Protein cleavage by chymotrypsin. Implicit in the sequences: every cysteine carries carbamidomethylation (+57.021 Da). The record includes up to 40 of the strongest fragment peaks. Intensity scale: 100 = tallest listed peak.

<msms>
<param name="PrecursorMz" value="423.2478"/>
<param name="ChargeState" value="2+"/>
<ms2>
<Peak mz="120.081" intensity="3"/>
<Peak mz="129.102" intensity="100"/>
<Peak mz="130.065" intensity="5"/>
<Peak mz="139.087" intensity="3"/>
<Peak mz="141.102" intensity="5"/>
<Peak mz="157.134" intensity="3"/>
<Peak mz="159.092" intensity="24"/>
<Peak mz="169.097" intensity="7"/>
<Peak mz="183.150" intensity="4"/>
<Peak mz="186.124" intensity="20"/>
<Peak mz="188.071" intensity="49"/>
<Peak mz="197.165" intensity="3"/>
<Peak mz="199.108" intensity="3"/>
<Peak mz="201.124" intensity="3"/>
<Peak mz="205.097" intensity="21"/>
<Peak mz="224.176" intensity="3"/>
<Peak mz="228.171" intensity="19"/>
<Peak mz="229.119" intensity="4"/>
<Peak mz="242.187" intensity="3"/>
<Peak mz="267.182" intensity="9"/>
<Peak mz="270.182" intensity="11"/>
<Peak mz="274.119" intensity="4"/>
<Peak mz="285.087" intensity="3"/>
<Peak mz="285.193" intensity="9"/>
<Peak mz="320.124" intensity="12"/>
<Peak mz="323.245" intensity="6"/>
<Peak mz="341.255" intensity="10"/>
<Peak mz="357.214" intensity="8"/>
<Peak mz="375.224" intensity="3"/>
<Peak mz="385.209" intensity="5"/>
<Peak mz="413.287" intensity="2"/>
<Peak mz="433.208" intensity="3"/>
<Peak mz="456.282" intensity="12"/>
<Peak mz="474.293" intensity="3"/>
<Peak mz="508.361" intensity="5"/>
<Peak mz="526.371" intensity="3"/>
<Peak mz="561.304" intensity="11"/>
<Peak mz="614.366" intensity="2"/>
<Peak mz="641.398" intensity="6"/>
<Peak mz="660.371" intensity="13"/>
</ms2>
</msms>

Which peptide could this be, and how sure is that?
GKVKLDW
Match probability: 99%

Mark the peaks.
159.092 = imm. W, 169.097 = b2-NH3, 186.124 = b2, 205.097 = y1, 267.182 = b3-H2O, 285.193 = b3, 320.124 = y2, 341.255 = int(VKL), 357.214 = int(KLD), 413.287 = b4, 433.208 = y3, 456.282 = int(VKLD), 508.361 = b5-H2O, 526.371 = b5, 561.304 = y4, 641.398 = b6, 660.371 = y5